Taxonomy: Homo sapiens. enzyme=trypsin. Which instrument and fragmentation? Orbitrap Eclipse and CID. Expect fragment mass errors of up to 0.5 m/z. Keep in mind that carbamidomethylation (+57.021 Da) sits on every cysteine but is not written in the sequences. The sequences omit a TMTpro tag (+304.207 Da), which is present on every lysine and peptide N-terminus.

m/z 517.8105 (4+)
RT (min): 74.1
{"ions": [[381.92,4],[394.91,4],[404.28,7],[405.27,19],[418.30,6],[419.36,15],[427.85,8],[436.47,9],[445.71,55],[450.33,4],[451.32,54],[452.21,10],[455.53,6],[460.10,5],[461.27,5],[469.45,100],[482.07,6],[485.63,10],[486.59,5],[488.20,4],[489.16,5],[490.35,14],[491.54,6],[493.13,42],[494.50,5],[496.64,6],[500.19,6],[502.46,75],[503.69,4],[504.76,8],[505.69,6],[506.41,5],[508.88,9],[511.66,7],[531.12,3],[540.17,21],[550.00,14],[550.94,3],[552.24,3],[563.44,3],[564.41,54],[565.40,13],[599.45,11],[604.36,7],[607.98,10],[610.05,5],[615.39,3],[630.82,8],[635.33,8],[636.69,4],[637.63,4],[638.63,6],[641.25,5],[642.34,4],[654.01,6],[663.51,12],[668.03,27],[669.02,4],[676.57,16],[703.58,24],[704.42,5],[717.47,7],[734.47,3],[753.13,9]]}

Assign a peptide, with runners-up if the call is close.
WLLHDEVHAVLK
Confidence: 0.99

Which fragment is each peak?
y5²⁺ 436.47, b8³⁺ 445.71, y1 451.32, y1 isotope 452.21, b9³⁺ 469.45, y6²⁺ or b5²⁺ 485.63, b10³⁺ 502.46, b6²⁺ 550.00, y2 564.41, y2 isotope 565.40, b2 604.36, y8²⁺ 607.98, y3 663.51, y9²⁺ 676.57, b9²⁺ 703.58, y4 734.47, b10²⁺ 753.13

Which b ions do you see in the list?
b2, b6, b8, b9 and b10.

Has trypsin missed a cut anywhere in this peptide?
None present.

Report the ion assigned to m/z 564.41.
m/z 564.41 is assigned as y2, that is, the last 2 residues (LK), charge 1+.